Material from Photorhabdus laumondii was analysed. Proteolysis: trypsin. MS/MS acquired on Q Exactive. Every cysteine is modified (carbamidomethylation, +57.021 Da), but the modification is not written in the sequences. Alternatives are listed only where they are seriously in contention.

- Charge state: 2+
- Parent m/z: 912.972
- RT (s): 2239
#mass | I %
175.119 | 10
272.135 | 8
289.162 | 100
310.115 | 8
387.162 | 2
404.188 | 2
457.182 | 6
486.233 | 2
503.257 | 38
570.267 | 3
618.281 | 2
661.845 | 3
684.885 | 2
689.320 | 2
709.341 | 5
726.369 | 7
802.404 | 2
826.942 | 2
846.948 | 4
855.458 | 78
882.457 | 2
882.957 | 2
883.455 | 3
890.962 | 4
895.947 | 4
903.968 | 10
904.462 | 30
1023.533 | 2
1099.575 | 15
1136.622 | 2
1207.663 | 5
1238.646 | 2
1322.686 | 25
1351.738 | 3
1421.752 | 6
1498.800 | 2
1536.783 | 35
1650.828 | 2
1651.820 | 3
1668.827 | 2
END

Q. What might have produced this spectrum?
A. DGHFLRPTVLADVDNR
Confidence: 0.99
Competing matches: none in contention

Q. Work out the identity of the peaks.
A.
| m/z | ion |
|---|---|
| 175.119 | y1 +R |
| 289.162 | y2 +N |
| 404.188 | y3 +D |
| 503.257 | y4 +V |
| 618.281 | y5 +D |
| 689.320 | y6 +A |
| 802.404 | y7 +L |
| 1099.575 | y10 +PTV |
| 684.885 | y12++ +LR |
| 826.942 | y14++ +HF |
| 855.458 | y15++ +G |
| 310.115 | b3 +DGH |
| 457.182 | b4 +F |
| 570.267 | b5 +L |
| 726.369 | b6 +R |
| 1023.533 | b9 +PTV |
| 1136.622 | b10 +L |
| 1207.663 | b11 +A |
| 1322.686 | b12 +D |
| 661.845 | b12++ |
| 1421.752 | b13 +V |
| 1536.783 | b14 +D |
| 1650.828 | b15 +N |
| 272.135 | y2-NH3 |
| 387.162 | y3-NH3 |
| 486.233 | y4-NH3 |
| 1238.646 | y11-NH3 |
| 1351.738 | y12-NH3 |
| 1498.800 | y13-NH3 |
| 846.948 | y15-NH3++ |
| 709.341 | b6-NH3 |
| 903.968 | precursor-H2O++ |
| 904.462 | precursor-NH3++ |
| 1651.820 | b15 M+1 |

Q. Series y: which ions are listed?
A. y1, y2, y3, y4, y5, y6, y7, y10, y12, y14 and y15.

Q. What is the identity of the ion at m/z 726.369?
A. The peak at m/z 726.369 is the ion b6, which here means the first 6 residues (DGHFLR), charge 1+.

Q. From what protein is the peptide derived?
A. 5-carboxymethyl-2-hydroxymuconate semialdehyde dehydrogenase (hpaE, A0A6L9JJ76), residues 360 to 375.